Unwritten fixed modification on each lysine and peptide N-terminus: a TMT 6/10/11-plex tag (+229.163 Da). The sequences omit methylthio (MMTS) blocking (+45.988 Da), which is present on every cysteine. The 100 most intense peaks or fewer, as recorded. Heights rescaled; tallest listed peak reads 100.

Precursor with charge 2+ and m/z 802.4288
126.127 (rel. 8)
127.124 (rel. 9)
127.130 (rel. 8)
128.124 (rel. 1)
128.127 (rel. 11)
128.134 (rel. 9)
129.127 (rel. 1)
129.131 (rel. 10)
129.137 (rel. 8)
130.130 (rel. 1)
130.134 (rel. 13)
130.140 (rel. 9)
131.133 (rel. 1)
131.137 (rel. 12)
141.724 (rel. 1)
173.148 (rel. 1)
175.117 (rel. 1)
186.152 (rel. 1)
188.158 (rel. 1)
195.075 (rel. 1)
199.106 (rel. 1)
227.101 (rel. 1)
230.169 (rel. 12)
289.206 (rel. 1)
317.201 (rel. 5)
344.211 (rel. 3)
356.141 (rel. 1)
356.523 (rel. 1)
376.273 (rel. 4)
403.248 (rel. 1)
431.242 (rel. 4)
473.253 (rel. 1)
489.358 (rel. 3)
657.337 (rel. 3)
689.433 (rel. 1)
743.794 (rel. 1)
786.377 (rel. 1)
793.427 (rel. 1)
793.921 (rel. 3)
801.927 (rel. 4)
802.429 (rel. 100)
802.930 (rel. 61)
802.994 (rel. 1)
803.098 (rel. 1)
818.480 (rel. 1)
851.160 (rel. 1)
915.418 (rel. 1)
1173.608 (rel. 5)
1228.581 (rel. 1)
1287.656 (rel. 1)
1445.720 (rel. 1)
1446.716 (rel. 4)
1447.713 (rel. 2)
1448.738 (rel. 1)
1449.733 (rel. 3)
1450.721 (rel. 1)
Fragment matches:
- y(1), 376.273
- y(2), 489.358
- y(4), 689.433
- y(5), 818.480
- y(8), 1173.608
- y(9), 1287.656
- b(1), 317.201
- b(2), 431.242
- b(4), 657.337
- b(5), 786.377
- b(6), 915.418
- b(9), 1228.581
- a(1), 289.206
- a(2), 403.248
- precursor-H2O^2, 793.427
- precursor-NH3^2, 793.921
- precursor^2, 802.429
- internal-PE-CO, 199.106
- internal-PE, 227.101
- internal-PEE, 356.141
- tag ion, 230.169
- tag reporter, 126.127
- tag reporter, 127.124
- tag reporter, 127.130
- tag reporter, 128.124
- tag reporter, 128.127
- tag reporter, 128.134
- tag reporter, 129.127
- tag reporter, 129.131
- tag reporter, 129.137
- tag reporter, 130.130
- tag reporter, 130.134
- tag reporter, 130.140
- tag reporter, 131.133
- tag reporter, 131.137
- precursor^2 M+1, 802.930
Shortlist:
* SNPEEEAELK | 99%
Formula: C63[13C]8H116N14[15N]2O25
Theoretical neutral mass: 1602.8507 Da
Mass error: -4.7 ppm
Share of listed intensity explained: 91%
Backbone bonds with an ion: 7 of 9

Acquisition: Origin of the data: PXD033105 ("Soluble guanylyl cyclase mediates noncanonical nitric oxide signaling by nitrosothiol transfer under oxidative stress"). Organisms in this study: Mus musculus and Rattus norvegicus. Peptides were generated by digestion with trypsin. The data come from Q Exactive HF.